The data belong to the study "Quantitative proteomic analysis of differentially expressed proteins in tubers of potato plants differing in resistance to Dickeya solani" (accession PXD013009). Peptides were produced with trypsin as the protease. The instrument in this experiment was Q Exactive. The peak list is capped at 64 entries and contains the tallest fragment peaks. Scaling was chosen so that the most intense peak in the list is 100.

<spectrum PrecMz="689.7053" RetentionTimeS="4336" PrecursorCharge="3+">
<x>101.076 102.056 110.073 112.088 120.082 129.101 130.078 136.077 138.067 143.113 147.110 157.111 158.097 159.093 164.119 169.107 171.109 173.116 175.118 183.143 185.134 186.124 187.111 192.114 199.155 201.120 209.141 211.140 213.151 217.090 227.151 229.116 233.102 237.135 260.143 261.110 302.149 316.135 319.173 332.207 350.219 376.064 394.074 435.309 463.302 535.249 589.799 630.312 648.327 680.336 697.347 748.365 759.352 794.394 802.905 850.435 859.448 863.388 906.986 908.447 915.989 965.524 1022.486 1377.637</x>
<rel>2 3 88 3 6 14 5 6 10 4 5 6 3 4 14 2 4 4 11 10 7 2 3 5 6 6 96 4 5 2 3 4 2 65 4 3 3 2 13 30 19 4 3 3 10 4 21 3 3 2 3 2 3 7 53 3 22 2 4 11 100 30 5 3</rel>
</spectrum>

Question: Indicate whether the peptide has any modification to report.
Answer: None to report.

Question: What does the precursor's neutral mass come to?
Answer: From (m/z − 1.00728) × 3 we get 2066.094 Da.

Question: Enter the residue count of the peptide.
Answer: Number of residues: 18.

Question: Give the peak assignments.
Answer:
mz,ion
175.118,y1
319.173,y3
535.249,y5
648.327,y6
908.447,y8
1022.486,y9
589.799,y10(2+)
802.905,y14(2+)
859.448,y15(2+)
915.989,y16(2+)
965.524,y17(2+)
237.135,b2
350.219,b3
463.302,b4
302.149,y3-NH3
1377.637,y12-NH3
794.394,y14-NH3(2+)
850.435,y15-H2O(2+)
906.986,y16-H2O(2+)
332.207,b3-H2O
209.141,a2
435.309,a4
102.056,imm E
110.073,imm H
112.088,imm R-NH3
136.077,imm Y

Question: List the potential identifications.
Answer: HVLLPITDRNPYLSEGSR (prob. 0.99)

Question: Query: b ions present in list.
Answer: b2, b3 and b4.

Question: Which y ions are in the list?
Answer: y1, y3, y5, y6, y8, y9, y10, y14, y15, y16 and y17.